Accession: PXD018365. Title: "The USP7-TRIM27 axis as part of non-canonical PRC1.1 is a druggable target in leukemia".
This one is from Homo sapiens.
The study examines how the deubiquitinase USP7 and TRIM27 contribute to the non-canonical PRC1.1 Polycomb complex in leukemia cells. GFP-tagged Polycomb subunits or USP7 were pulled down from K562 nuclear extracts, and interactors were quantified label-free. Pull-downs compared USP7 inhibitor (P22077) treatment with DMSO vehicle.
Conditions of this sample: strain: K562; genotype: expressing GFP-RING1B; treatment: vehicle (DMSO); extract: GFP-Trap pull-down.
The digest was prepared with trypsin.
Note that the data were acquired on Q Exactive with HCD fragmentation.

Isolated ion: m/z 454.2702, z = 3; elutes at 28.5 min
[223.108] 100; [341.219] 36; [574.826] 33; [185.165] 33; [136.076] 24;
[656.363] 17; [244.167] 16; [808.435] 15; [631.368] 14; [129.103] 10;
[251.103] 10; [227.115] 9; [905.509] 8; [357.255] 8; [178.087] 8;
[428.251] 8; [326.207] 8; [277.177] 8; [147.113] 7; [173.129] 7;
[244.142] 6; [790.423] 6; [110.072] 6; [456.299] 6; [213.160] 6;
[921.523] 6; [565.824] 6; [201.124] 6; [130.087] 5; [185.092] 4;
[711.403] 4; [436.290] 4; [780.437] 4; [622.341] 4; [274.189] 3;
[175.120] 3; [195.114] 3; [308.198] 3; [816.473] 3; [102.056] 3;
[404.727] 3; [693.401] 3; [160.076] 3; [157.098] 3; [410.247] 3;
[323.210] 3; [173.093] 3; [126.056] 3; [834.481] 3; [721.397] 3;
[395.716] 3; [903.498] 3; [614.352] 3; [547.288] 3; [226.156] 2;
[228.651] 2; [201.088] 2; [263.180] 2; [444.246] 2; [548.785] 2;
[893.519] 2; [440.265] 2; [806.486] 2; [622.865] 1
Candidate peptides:
  VISRPPPSVSPPK | 99%
Chemical formula: C62H105N17O17; Theoretical neutral mass: 1359.7874 Da; Mass error: +1.0 ppm; Explained intensity: 42%; Cleavages seen: 11 of 12; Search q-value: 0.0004; Taxon: Homo sapiens; Neutral mass: 1359.789 Da
Assignments:
- y1, 147.113
- y2, 244.167
- y3, 341.219
- y4, 428.251
- y6, 614.352
- y7, 711.403
- y9, 905.509
- y11++, 574.826
- y12++, 631.368
- b2, 213.160
- b4, 456.299
- b4++, 228.651
- b5++, 277.177
- b8, 834.481
- y1-H2O, 129.103
- y1-NH3, 130.087
- y2-H2O, 226.156
- y3-H2O, 323.210
- y7-H2O, 693.401
- y11-H2O++, 565.824
- b8-H2O, 816.473
- a2, 185.165
- a8, 806.486